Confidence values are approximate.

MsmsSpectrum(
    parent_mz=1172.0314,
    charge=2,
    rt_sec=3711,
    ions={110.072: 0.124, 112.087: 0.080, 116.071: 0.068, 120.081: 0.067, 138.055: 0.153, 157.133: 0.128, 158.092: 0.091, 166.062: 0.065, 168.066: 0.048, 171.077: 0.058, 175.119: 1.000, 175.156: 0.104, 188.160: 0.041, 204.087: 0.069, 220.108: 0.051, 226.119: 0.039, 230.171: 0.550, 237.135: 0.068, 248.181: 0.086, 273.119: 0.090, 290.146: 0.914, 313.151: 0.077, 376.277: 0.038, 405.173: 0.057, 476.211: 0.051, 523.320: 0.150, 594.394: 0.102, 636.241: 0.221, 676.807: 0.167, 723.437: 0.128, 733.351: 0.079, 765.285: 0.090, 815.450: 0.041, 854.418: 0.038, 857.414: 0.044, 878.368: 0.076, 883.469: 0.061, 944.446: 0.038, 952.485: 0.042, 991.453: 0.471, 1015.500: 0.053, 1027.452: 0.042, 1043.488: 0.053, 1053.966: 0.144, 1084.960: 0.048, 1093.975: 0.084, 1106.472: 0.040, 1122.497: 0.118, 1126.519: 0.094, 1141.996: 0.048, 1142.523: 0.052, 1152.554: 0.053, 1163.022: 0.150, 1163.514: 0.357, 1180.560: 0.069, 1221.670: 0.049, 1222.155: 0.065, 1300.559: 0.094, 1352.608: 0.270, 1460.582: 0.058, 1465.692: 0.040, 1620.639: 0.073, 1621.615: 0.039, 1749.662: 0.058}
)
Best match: VHK[TMT6plex]EC[Carbamidomethyl]C[Carbamidomethyl]HGDLLEC[Carbamidomethyl]ADDR 0.99
Modifications: a TMT 6/10/11-plex tag on K3, carbamidomethylation on C5, carbamidomethylation on C6 and carbamidomethylation on C13 | Precursor error: +3.3 ppm | Matched intensity: 69% | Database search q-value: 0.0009 | Protein: Albumin (ALB, P02769) | Location: 264-280 | Measured neutral mass: 2342.048 Da | Stretches of unproven order: none
Annotation:
- y1, 175.119
- y2, 290.146
- y3, 405.173
- y4, 476.211
- y5, 636.241
- y6, 765.285
- y7, 878.368
- y8, 991.453
- y9, 1106.472
- y11, 1300.559
- y12, 1460.582
- y14, 1749.662
- y15++, 1053.966
- y16++, 1122.497
- b2, 237.135
- b3, 594.394
- b4, 723.437
- b5, 883.469
- b7, 1180.560
- b9, 1352.608
- b9++, 676.807
- b10, 1465.692
- b10++, 733.351
- b12++, 854.418
- b15++, 1027.452
- y1-NH3, 158.092
- y2-NH3, 273.119
- parent-H2O++, 1163.022
- imm(H), 110.072
- imm(R-NH3), 112.087
- whole tag, 230.171

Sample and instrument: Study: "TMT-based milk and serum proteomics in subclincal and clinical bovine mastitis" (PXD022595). The origin of the sample is Bos taurus. The sample: material: serum. The enzyme used for digestion was trypsin. Instrument: Q Exactive.